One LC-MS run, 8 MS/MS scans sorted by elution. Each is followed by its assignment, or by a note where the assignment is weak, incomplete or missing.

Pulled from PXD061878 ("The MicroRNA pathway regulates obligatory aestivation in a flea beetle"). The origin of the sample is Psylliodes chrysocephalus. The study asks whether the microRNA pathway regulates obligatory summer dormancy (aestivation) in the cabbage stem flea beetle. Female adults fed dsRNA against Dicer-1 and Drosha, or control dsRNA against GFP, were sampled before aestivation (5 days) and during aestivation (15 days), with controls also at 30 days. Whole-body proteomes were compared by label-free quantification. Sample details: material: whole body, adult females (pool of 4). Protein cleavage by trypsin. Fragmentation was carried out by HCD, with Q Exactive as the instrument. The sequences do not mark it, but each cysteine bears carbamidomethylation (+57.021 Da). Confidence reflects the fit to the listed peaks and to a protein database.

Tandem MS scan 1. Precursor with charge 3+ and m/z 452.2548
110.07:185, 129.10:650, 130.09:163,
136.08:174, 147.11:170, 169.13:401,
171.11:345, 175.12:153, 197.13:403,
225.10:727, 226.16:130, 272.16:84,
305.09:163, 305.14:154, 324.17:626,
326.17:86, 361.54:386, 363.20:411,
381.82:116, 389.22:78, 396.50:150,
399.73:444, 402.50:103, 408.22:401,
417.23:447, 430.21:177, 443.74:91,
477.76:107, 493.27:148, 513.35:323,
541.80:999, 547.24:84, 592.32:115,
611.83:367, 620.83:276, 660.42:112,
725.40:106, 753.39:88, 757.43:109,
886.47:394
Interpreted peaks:
147.11: y1
757.43: y6
886.47: y7
443.74: y7++
493.27: y8++
541.80: y9++
361.54: y9+++
592.32: y10++
620.83: y11++
171.11: b2
272.16: b3
129.10: y1-H2O
130.09: y1-NH3
611.83: y11-H2O++
326.17: int PVE
Interpretation: LGTPVETQRPQK via the M+1 peak [very high]
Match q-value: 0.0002 | Neutral mass: 1353.743 Da (M+1 peak) | Residues whose order the peaks leave open: T7-Q11

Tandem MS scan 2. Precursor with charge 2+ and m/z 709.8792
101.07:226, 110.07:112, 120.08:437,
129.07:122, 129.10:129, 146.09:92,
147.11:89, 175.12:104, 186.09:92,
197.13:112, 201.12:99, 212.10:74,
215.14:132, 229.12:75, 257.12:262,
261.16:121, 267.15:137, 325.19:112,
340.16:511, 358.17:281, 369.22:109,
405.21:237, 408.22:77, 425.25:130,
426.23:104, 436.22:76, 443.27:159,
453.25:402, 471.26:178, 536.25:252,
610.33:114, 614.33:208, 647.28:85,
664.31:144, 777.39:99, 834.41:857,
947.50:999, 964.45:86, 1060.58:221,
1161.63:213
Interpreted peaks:
147.11: y1
261.16: y2
536.25: y4
664.31: y5
834.41: y7
947.50: y8
471.26: b4
129.10: y1-H2O
647.28: y5-NH3
325.19: b3-NH3
453.25: b4-H2O
186.09: int GQ
257.12: int QQ
101.07: immonium Q
Interpretation: NVKELIGQQM[+15.9949]NK via the M+1 peak [high]
Neutral mass: 1417.744 Da (M+1 peak) | Residues whose order the peaks leave open: N1-E4, I6-G7, Q9-M10

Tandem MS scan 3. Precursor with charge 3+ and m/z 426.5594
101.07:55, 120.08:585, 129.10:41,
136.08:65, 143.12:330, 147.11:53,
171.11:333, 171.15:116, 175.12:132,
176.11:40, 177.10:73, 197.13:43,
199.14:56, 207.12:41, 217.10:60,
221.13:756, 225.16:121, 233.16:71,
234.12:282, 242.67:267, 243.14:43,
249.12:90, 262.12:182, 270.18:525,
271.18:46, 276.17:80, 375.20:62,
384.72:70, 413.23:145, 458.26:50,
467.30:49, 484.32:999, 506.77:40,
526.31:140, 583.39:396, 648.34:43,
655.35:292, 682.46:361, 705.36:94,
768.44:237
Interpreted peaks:
175.12: y1
276.17: y2
413.23: y3
207.12: y3++
526.31: y4
655.35: y5
768.44: y6
384.72: y6++
458.26: y7++
249.12: b2
506.77: y8-NH3++
221.13: a2
375.20: int NFL
120.08: immonium F
Interpretation: TFNFLEIHTR [very high]
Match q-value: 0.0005 | Neutral mass: 1276.656 Da | Peptide ends: one end was not made by the enzyme | Residues whose order the peaks leave open: T1-F2

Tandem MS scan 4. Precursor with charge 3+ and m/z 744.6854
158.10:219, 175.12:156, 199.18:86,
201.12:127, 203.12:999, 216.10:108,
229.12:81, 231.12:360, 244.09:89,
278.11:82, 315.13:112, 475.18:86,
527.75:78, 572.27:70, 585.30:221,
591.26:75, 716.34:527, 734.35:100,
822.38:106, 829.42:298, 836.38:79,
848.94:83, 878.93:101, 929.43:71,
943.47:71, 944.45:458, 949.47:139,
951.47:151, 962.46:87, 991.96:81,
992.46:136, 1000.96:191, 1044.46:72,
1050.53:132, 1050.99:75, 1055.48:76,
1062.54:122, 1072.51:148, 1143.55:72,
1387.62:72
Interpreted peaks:
175.12: y1
951.47: y8
1050.53: y9
1072.51: y18++
216.10: b2
1044.46: b9
591.26: b10++
585.30: y10-H2O++
Interpretation: SQMHEVGQFHVGDMINVFR via the M+1 peak [moderate]
Neutral mass: 2231.034 Da (M+1 peak)

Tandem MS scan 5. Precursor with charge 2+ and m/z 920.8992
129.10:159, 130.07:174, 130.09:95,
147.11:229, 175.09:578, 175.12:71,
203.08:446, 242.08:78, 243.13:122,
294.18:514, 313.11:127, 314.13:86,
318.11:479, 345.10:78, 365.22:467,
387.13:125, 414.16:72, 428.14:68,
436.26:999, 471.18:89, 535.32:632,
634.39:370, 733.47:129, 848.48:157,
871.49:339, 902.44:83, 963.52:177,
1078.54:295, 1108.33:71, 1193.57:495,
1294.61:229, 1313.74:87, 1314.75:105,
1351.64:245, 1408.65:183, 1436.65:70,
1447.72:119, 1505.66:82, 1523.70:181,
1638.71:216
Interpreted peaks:
147.11: y1
294.18: y2
365.22: y3
436.26: y4
535.32: y5
634.39: y6
848.48: y8
963.52: y9
1078.54: y10
1193.57: y11
1294.61: y12
1351.64: y13
1408.65: y14
1523.70: y15
1638.71: y16
203.08: b2
318.11: b3
1108.33: b11
129.10: y1-H2O
130.09: y1-NH3
1505.66: y15-H2O
175.09: a2
345.10: int DS[+27.9949]GG
Interpretation: MADS[+27.9949]GGTDDDDVVVAAFK [moderate]
Neutral mass: 1839.784 Da

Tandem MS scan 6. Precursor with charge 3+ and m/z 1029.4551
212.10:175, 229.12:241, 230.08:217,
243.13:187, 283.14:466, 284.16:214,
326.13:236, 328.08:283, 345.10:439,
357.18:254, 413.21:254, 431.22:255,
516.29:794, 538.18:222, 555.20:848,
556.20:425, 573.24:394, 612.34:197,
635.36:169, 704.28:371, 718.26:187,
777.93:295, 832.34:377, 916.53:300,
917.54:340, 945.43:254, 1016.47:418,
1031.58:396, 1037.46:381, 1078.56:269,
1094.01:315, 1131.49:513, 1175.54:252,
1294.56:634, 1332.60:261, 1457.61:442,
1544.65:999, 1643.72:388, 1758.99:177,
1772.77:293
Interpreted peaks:
413.21: y3
573.24: y4
704.28: y5
832.34: y6
945.43: y7
1016.47: y8
1131.49: y9
1294.56: y10
1457.61: y11
1544.65: y12
1643.72: y13
1772.77: y14
1037.46: y17++
1094.01: y18++
1175.54: y19++
229.12: b2
326.13: b3-H2O
555.20: b5-H2O
556.20: b5-NH3
718.26: b6-H2O
230.08: int N[+0.9840]N
243.13: int LE
345.10: int N[+0.9840]ND
431.22: int STLE
Interpretation: EVN[+0.9840]NDYYLSTLEVSYYDALQMCHEK via the M+1 peak [moderate]; else EVNN[+0.9840]DYYLSTLEVSYYDALQMCHEK via the M+1 peak [very low]
Neutral mass: 3085.343 Da (M+1 peak)

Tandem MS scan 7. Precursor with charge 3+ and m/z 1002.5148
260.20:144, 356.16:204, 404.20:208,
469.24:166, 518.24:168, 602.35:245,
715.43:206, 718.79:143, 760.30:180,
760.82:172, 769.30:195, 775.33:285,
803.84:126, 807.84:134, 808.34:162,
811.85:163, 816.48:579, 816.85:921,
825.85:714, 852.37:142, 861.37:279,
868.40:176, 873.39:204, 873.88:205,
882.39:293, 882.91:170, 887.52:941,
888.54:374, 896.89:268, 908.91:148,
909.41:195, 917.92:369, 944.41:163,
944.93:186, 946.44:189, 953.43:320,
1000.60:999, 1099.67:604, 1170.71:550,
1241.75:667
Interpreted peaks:
260.20: y2
602.35: y5
715.43: y6
816.48: y7
887.52: y8
1000.60: y9
1099.67: y10
1170.71: y11
1241.75: y12
469.24: b5
946.44: b9
775.33: b15++
825.85: b16++
882.39: b17++
917.92: b18++
953.43: b19++
816.85: b16-H2O++
873.39: b17-H2O++
873.88: b17-NH3++
908.91: b18-H2O++
356.16: int PSGN
909.41: b18-H2O++ isotope
Interpretation: LPSGNPQHDQGTSDDTIAAVLATLNEVIK via the M+1 peak [high]
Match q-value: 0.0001 | Neutral mass: 3004.523 Da (M+1 peak) | Residues whose order the peaks leave open: L1-N5, P6-D9, Q10-D15, N25-V27, I28-K29

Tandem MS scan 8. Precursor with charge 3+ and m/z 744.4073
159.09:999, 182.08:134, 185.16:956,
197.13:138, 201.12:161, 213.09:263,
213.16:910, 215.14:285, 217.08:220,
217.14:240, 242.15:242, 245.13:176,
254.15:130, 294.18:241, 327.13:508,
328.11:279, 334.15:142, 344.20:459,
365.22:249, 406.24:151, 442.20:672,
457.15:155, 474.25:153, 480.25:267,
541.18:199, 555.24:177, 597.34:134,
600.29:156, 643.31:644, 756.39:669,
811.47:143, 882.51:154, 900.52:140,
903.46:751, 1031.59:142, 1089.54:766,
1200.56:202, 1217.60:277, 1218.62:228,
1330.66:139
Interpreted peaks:
294.18: y2
365.22: y3
480.25: y4
643.31: y5
756.39: y6
903.46: y7
1089.54: y8
1217.60: y9
213.16: b2
344.20: b3
900.52: b9
600.29: y9-H2O++
597.34: b6-H2O
811.47: b8-H2O
882.51: b9-H2O
185.16: a2
197.13: int TL-H2O
215.14: int TL
242.15: int LQ
334.15: int WF
159.09: immonium W
Interpretation: IVMIGTLTALQWFIYDAFK via the M+1 peak [very high]
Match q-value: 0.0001 | Neutral mass: 2230.200 Da (M+1 peak) | Residues whose order the peaks leave open: I1-V2, I4-A9, F18-K19